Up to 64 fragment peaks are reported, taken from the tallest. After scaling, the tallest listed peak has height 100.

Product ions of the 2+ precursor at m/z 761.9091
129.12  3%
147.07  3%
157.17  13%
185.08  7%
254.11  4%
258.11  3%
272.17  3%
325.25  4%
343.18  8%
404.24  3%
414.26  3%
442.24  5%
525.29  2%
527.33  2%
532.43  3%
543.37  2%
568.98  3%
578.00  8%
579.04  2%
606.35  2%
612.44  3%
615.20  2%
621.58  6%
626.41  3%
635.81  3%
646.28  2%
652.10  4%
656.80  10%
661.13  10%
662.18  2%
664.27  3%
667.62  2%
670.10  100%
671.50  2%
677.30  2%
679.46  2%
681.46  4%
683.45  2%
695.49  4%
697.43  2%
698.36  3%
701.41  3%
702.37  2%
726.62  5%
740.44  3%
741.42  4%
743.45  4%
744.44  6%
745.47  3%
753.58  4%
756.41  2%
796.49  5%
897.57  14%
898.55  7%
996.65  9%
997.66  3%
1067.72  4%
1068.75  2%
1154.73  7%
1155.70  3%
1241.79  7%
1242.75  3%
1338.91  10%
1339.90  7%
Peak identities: 129.12 is y1-H2O, 157.17 is a2, 404.24 is y3, 527.33 is b6, 532.43 is y4, 578.00 is y10(2+), 621.58 is y11(2+), 626.41 is b7, 661.13 is y12-H2O(2+), 670.10 is y12(2+), 695.49 is y5, 726.62 is y13(2+), 796.49 is y6, 897.57 is y7, 898.55 is y7 isotope, 996.65 is y8, 997.66 is y8 isotope, 1067.72 is y9, 1068.75 is y9 isotope, 1154.73 is y10, 1155.70 is y10 isotope, 1241.79 is y11, 1242.75 is y11 isotope, 1338.91 is y12, 1339.90 is y12 isotope
Peptide candidates:
1. AIPSSAVTTYKQEK (0.99)
Formula: C67H111N17O23; Calculated mass: 1521.8039 Da; Precursor error: -0.1 ppm; Matched intensity: 65%; Source protein: Peptide-methionine (R)-S-oxide reductase (TGME49_314000, S8G2R7); Protein positions: 222-235; Species: Toxoplasma gondii; Neutral mass: 1521.804 Da; Residues the ladder does not order: Q12-K14

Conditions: Sample origin: Toxoplasma gondii. Digestion enzyme: trypsin. Measured on Orbitrap Eclipse. Fragment m/z values are accurate only to about 0.5.